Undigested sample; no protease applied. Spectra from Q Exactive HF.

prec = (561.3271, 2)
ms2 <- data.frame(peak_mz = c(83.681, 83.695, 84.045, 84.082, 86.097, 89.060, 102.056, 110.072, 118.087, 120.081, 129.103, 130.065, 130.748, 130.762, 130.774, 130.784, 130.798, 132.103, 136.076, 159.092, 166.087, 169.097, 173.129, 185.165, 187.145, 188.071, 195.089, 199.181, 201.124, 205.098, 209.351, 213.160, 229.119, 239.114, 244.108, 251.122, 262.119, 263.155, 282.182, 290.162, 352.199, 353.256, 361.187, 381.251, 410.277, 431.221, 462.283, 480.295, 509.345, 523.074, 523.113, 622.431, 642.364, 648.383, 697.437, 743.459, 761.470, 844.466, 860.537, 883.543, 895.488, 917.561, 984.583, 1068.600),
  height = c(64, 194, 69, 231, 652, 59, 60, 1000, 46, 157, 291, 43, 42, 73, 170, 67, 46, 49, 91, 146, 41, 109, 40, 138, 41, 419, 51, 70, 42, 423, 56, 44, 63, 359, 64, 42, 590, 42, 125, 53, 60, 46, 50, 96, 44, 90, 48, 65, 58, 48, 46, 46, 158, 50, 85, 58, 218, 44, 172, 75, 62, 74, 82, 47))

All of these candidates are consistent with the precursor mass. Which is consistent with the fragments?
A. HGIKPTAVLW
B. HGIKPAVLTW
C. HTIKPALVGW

C. The number of matched b and y ions is 4 for A, 4 for B and 13 for C.

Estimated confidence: very strong, 99%
Fragment annotation:
- 110.072: imm H
- 86.097: imm L/I
- 262.119: y2
- 205.098: y1
- 239.114: b2
- 84.082: imm K-NH3
- 761.470: b7
- 860.537: b8
- 642.364: y6
- 159.092: imm W
- 185.165: int. LV-CO
- 282.182: int. PAL
- 169.097: int. PA
- 381.251: int. PALV
- 984.583: y9
- 883.543: y8
- 917.561: b9
- 480.295: b4
- 244.108: y2-H2O
- 352.199: b3
- 743.459: b7-H2O
- 361.187: y3
- 648.383: b6
- 462.283: b4-H2O
- 213.160: int. LV
- 410.277: int. IKPA